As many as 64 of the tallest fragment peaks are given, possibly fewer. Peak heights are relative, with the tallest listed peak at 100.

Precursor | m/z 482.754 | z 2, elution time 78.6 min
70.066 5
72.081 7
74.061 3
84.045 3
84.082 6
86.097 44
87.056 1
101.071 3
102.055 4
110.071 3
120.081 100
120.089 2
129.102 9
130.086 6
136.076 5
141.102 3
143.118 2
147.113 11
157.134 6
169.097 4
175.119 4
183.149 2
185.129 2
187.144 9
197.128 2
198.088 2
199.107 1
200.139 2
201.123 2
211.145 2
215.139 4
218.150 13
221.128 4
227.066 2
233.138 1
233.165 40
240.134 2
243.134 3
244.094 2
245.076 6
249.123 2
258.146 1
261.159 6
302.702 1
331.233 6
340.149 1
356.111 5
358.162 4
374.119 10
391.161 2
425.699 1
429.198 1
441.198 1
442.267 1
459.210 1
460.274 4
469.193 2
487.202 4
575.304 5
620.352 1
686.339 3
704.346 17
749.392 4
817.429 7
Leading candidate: FLEDELAK - 99%
Mods: none
Elemental formula: C44H69N9O15
Calculated mass: 963.4913 Da
Explained intensity: 80%
Cleavages seen: 7 of 7
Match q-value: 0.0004
Source protein: Rootletin-like coiled-coil domain-containing protein (lfi-1, A0A5E4LWV7)
Protein positions: 700-707
Measured neutral mass: 963.493 Da
Residues whose order the peaks leave open: none
Matched peaks: {"147.113": "y1+", "218.150": "y2+", "331.233": "y3+", "460.274": "y4+", "575.304": "y5+", "704.346": "y6+", "817.429": "y7+", "261.159": "b2+", "129.102": "y1-H2O+", "130.086": "y1-NH3+", "200.139": "y2-H2O+", "201.123": "y2-NH3+", "442.267": "y4-H2O+", "686.339": "y6-H2O+", "233.165": "a2+", "157.134": "int. LA-CO", "185.129": "int. LA", "215.139": "int. LE-CO", "227.066": "int. ED-H2O", "243.134": "int. LE", "245.076": "int. ED", "340.149": "int. LED-H2O", "356.111": "int. EDE-H2O", "358.162": "int. LED", "374.119": "int. EDE", "429.198": "int. DELA", "487.202": "int. LEDE", "84.045": "immonium E-H2O", "84.082": "immonium K-NH3", "86.097": "immonium L/I", "102.055": "immonium E", "120.081": "immonium F"}

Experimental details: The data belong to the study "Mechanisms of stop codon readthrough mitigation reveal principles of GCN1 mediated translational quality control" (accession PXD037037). Organisms in this study: Caenorhabditis elegans and Homo sapiens. Peptides were produced with trypsin as the protease. Fragment spectra were generated by HCD and measured on Q Exactive HF.